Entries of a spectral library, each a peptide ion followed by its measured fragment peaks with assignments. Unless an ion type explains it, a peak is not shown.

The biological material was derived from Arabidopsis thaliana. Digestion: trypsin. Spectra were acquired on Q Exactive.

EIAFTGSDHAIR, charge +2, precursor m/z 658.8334
(175.118 218) y1
(215.138 618) a2
(243.133 238) b2
(296.160 146) b3-H2O
(314.170 208) b3
(428.715 202) y8^2+
(496.298 291) y4
(502.248 199) y9^2+
(528.763 101) y10-H2O^2+
(537.769 353) y10^2+
(649.830 262) prec-H2O^2+
(698.354 113) y6
(755.377 632) y7
(856.424 999) y8
(1003.492 551) y9
(1074.530 851) y10
Probability: 99%

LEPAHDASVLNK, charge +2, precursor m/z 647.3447
(147.111 69) y1
(215.139 115) a2
(243.132 70) b2
(244.126 47) y2-NH3
(261.156 94) y2
(374.240 37) y3
(442.235 217) y8^2+
(477.751 53) y9^2+
(517.273 67) b10^2+
(526.280 999) y10^2+
(579.255 29) int(PAHDAS)
(581.797 100) y11-H2O^2+
(590.802 48) y11^2+
(631.375 46) y6
(746.403 103) y7
(821.369 34) b8
(883.470 96) y8
(954.497 34) y9
(1033.537 33) b10
(1051.556 189) y10
Probability: 99%

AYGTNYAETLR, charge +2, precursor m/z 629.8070
(175.119 101) y1
(207.113 515) a2
(216.098 37) int(TN)
(221.092 40) int(YG)
(235.107 161) b2
(288.203 51) y2
(292.128 54) b3
(349.150 31) int(NYA)
(389.251 89) y3
(490.195 42) b5-NH3
(503.748 112) y9-H2O^2+
(518.294 147) y4
(585.283 78) y10-H2O^2+
(589.329 445) y5
(752.393 329) y6
(849.407 64) y7-NH3
(866.435 397) y7
(967.481 209) y8
(1006.486 149) y9-H2O
(1024.504 999) y9
Probability: 99%